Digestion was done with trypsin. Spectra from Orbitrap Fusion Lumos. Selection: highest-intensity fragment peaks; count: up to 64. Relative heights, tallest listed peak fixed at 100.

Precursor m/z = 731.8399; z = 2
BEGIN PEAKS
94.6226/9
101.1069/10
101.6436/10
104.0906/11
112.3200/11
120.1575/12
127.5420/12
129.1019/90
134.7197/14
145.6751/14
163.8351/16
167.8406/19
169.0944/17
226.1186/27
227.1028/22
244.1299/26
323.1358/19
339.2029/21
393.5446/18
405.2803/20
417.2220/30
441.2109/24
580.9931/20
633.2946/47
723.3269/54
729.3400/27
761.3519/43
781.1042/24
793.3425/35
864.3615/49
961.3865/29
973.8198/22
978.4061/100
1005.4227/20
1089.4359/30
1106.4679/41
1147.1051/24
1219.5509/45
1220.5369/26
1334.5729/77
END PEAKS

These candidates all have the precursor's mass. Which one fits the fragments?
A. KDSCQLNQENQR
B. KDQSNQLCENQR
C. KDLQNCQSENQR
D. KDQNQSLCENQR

KDLQNCQSENQR, option C.

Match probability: 0.99
Ion assignments: 101.1069 a1; 226.1186 b2-H2O; 227.1028 b2-NH3; 244.1299 b2; 339.2029 b3-H2O; 417.2220 y3; 633.2946 y5; 723.3269 parent-NH3²⁺; 761.3519 y6; 864.3615 y7; 961.3865 y8-NH3; 978.4061 y8; 1089.4359 y9-NH3; 1106.4679 y9; 1219.5509 y10; 1334.5729 y11